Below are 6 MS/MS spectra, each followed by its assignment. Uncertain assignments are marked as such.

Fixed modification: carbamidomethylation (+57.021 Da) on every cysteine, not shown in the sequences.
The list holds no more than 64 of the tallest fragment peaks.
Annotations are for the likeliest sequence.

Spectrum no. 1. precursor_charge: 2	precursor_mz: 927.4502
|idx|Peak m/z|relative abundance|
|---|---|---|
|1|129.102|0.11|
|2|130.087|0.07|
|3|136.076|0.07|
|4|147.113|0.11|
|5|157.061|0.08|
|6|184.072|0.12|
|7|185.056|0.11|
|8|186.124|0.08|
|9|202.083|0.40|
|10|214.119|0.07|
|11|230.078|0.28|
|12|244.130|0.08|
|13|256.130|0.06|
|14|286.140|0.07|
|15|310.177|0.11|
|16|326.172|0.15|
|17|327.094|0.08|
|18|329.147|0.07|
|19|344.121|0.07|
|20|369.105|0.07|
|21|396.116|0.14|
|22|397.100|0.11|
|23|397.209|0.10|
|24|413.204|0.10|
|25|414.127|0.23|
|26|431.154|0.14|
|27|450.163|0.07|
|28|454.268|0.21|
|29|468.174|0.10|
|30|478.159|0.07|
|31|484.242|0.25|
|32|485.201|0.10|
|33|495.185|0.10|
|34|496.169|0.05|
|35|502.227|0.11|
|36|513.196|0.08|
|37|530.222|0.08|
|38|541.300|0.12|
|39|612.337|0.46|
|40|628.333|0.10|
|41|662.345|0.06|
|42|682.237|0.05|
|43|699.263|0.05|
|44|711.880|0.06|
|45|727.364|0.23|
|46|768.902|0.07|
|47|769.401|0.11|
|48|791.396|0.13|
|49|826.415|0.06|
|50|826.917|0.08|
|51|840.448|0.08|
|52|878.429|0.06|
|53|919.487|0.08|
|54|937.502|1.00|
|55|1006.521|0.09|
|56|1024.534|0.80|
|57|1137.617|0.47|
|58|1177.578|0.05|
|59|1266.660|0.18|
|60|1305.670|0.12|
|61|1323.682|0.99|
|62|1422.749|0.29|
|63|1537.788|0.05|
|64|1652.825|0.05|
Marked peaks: no assignments
Match: no reliable match

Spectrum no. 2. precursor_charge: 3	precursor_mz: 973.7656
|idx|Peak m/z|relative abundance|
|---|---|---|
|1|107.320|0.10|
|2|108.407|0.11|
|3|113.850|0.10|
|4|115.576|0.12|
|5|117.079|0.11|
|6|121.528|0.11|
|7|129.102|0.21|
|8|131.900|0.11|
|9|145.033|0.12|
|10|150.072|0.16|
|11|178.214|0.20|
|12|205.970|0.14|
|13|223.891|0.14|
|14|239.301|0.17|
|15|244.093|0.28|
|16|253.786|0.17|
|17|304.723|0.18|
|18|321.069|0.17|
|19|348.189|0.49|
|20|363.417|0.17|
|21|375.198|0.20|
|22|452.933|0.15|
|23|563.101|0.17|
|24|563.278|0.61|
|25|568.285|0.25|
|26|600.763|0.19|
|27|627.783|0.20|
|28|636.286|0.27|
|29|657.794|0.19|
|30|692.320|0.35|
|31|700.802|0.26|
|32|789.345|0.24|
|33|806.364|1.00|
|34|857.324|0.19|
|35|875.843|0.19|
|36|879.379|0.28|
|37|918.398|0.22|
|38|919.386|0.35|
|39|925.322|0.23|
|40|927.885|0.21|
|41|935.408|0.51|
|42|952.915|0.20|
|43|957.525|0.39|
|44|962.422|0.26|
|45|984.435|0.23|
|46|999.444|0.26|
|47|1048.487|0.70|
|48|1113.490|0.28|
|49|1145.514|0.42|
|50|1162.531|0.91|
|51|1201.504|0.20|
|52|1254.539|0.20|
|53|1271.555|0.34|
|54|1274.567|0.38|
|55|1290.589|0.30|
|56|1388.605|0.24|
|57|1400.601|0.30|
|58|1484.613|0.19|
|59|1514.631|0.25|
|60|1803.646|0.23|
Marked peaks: 348.189 [y3+ +NSK]; 563.278 [y5+ +SQ]; 692.320 [y6+ +E]; 806.364 [y7+ +N]; 935.408 [y8+ +E]; 1048.487 [y9+ +L]; 1162.531 [y10+ +N]; 1290.589 [y11+ +Q]; 115.576 [b2++ +KT]; 568.285 [b5+ +NSH]; 999.444 [b9+]; 1113.490 [b10+ +N]; 600.763 [b11++ +S]; 1271.555 [b12+ +A]; 636.286 [b12++]; 1400.601 [b13+ +E]; 700.802 [b13++]; 1514.631 [b14+ +N]; 129.102 [y1-H2O+]; 789.345 [y7-NH3+]; 1145.514 [y10-NH3+]; 1254.539 [b12-NH3+]; 244.093 [EN internal]
Match: KTNSHTNSENSAENNQNLENESQNSK at M+1 (85%)

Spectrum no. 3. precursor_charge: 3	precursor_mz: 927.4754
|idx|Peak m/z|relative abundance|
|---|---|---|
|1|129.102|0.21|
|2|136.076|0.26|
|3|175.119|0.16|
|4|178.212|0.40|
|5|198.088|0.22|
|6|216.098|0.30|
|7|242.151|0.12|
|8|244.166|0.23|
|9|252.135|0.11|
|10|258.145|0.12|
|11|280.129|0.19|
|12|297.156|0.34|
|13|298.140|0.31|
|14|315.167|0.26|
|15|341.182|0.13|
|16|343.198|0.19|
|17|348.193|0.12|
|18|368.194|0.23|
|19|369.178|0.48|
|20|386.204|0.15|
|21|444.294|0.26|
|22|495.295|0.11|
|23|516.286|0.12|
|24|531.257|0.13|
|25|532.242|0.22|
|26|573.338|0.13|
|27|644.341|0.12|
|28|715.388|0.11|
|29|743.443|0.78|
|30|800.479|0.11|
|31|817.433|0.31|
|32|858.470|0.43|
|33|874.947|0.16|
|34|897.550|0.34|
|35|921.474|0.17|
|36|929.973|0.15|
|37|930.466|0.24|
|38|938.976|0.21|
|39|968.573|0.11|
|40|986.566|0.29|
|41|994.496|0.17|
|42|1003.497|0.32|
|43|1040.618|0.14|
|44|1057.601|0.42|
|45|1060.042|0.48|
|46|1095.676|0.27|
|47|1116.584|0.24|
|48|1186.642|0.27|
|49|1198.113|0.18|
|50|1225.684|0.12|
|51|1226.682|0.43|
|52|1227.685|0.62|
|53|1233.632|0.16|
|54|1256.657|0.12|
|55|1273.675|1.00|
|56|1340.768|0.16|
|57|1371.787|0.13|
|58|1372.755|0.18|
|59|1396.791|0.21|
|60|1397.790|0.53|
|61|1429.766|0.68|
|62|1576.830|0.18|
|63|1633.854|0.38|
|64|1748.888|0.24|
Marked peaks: 175.119 [y1+ +R]; 444.294 [y4+ +GVL]; 573.338 [y5+ +E]; 743.443 [y7+ +GL]; 858.470 [y8+ +D]; 986.566 [y9+ +K]; 1057.601 [y10+ +A]; 1186.642 [y11+ +E]; 1273.675 [y12+ +S]; 1372.755 [y13+ +V]; 1429.766 [y14+ +G]; 715.388 [y14++]; 1576.830 [y15+ +F]; 1633.854 [y16+ +G]; 817.433 [y16++]; 1748.888 [y17+ +N[+0.9840]]; 874.947 [y17++]; 938.976 [y18++ +Q]; 1003.497 [y19++ +E]; 1060.042 [y20++ +L]; 1116.584 [y21++ +I]; 1198.113 [y22++ +Y]; 1233.632 [y23++ +A]; 216.098 [b2+ +QS]; 315.167 [b3+ +V]; 386.204 [b4+ +A]; 1256.657 [y12-NH3+]; 929.973 [y18-H2O++]; 930.466 [y18-NH3++]; 994.496 [y19-H2O++]; 198.088 [b2-H2O+]; 297.156 [b3-H2O+]; 298.140 [b3-NH3+]; 368.194 [b4-H2O+]; 369.178 [b4-NH3+]; 531.257 [b5-H2O+]; 532.242 [b5-NH3+]; 644.341 [b6-H2O+]; 921.474 [p-H2O+++]; 258.145 [SVA internal]; 348.193 [AYI internal]; 136.076 [immonium Y]
Match: QSVAYILEQN[+0.9840]GFGVSEAKDGLEGVLR (99%)
Error: +0.6 ppm

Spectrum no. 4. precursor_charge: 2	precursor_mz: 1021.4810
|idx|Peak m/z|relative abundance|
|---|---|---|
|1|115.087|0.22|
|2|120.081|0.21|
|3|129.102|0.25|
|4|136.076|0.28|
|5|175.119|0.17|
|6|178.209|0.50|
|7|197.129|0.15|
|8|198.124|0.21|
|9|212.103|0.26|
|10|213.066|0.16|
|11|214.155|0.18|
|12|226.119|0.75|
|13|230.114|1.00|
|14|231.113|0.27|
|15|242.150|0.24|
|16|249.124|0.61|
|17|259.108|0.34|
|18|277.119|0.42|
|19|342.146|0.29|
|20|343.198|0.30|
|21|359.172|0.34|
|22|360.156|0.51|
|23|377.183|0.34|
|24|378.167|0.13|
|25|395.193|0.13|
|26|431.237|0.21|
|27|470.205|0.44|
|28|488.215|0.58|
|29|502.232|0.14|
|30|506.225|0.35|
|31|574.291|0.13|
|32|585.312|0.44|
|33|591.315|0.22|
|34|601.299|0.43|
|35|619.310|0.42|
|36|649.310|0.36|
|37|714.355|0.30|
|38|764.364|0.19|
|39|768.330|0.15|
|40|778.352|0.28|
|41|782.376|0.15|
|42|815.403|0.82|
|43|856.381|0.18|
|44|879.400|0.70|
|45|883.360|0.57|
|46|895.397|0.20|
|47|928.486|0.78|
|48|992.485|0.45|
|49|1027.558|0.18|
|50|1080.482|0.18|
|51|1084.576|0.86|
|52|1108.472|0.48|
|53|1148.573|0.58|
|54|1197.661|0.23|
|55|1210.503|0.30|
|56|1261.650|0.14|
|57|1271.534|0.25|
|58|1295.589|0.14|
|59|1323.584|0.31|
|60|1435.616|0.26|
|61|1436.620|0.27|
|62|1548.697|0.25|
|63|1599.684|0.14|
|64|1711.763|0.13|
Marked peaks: no assignments
Match: unidentified

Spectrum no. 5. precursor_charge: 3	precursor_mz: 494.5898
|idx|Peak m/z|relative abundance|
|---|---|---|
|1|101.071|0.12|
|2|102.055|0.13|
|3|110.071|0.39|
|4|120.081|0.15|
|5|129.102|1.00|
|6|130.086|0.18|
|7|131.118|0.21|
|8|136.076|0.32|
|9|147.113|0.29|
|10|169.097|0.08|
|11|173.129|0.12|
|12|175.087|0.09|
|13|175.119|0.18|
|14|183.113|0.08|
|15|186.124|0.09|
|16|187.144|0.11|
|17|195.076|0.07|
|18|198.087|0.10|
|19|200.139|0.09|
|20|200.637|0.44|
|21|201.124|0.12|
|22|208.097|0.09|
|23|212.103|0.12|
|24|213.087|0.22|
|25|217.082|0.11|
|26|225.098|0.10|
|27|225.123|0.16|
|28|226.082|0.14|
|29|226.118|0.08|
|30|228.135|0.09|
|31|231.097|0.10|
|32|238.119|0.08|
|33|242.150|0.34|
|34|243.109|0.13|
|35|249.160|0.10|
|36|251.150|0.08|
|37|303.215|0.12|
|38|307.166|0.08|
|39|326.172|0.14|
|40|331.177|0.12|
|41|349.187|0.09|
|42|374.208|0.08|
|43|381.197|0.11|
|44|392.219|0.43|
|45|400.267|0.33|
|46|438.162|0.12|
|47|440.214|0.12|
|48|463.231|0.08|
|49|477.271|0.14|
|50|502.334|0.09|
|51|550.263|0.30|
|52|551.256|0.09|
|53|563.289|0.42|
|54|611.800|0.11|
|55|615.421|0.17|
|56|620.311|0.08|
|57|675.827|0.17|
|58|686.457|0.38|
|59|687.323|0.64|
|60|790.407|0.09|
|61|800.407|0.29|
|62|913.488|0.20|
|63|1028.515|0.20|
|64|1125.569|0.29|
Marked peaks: 147.113 [y1+ +K]; 349.187 [y2+ +W[+15.9949]]; 463.231 [y3+ +N]; 550.263 [y4+ +S]; 687.323 [y5+ +H]; 800.407 [y6+ +I]; 913.488 [y7+ +L]; 1028.515 [y8+ +D]; 1125.569 [y9+ +P]; 563.289 [y9++]; 620.311 [y10++ +N]; 242.150 [b2+ +IQ]; 129.102 [y1-H2O+]; 130.086 [y1-NH3+]; 331.177 [y2-H2O+]; 611.800 [y10-NH3++]; 675.827 [y11-NH3++]; 225.123 [b2-NH3+]; 326.172 [PDL internal]; 440.214 [NPDL internal]; 101.071 [immonium Q]; 110.071 [immonium H]
Match: IQNPDLIHSNW[+15.9949]K at M+1 (90%)

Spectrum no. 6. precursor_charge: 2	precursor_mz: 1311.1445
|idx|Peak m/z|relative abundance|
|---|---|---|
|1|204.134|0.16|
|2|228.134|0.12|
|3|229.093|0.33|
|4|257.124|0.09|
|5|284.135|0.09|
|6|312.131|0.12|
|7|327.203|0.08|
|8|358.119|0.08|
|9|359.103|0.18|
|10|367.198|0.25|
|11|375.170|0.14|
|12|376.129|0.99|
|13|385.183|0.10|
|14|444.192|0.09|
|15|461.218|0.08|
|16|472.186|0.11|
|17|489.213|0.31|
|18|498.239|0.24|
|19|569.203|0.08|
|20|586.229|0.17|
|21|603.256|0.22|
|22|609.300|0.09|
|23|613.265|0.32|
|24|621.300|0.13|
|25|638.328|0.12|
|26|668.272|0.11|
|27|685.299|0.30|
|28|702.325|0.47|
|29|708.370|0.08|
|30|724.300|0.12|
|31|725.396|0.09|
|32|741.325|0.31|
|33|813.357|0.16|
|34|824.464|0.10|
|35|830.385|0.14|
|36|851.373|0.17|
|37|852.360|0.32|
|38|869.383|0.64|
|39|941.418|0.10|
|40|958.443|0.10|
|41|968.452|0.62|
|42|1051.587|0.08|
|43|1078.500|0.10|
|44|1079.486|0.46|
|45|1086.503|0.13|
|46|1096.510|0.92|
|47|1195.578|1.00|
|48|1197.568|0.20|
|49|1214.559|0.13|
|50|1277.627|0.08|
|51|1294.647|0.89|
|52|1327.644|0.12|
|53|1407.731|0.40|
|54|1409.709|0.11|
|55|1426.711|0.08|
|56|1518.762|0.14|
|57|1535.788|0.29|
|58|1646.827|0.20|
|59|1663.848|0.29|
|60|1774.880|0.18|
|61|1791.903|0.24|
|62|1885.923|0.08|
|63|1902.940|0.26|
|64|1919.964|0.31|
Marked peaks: 204.134 [y2+ +GK]; 367.198 [y3+ +Y]; 498.239 [y4+ +M]; 613.265 [y5+ +D]; 741.325 [y6+ +Q]; 869.383 [y7+ +Q]; 968.452 [y8+ +V]; 1096.510 [y9+ +Q]; 1195.578 [y10+ +V]; 1294.647 [y11+ +V]; 1407.731 [y12+ +I]; 1535.788 [y13+ +Q]; 1663.848 [y14+ +Q]; 1791.903 [y15+ +Q]; 1919.964 [y16+ +Q]; 229.093 [b2+ +NN]; 376.129 [b3+ +M[+15.9949]]; 489.213 [b4+ +I]; 603.256 [b5+ +N]; 702.325 [b6+ +V]; 830.385 [b7+ +Q]; 958.443 [b8+ +Q]; 1086.503 [b9+ +Q]; 1214.559 [b10+ +Q]; 1327.644 [b11+ +I]; 1426.711 [b12+ +V]; 724.300 [y6-NH3+]; 851.373 [y7-H2O+]; 852.360 [y7-NH3+]; 1078.500 [y9-H2O+]; 1079.486 [y9-NH3+]; 1277.627 [y11-NH3+]; 1518.762 [y13-NH3+]; 1646.827 [y14-NH3+]; 1774.880 [y15-NH3+]; 1902.940 [y16-NH3+]; 312.131 [b3-CH4SO+]; 358.119 [b3-H2O+]; 359.103 [b3-NH3+]; 472.186 [b4-NH3+]; 586.229 [b5-NH3+]; 638.328 [b6-CH4SO+]; 685.299 [b6-NH3+]; 813.357 [b7-NH3+]; 941.418 [b8-NH3+]; 461.218 [a4+]; 228.134 [IN internal]; 257.124 [QQ internal]; 327.203 [INV internal]; 375.170 [NM[+15.9949]I internal]; 385.183 [QQQ internal]
Match: NNM[+15.9949]INVQQQQIVVQVQQDMYGK (99%)
Error: +0.3 ppm

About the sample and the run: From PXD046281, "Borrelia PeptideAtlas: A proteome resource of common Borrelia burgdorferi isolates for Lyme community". Biological source: Borreliella burgdorferi.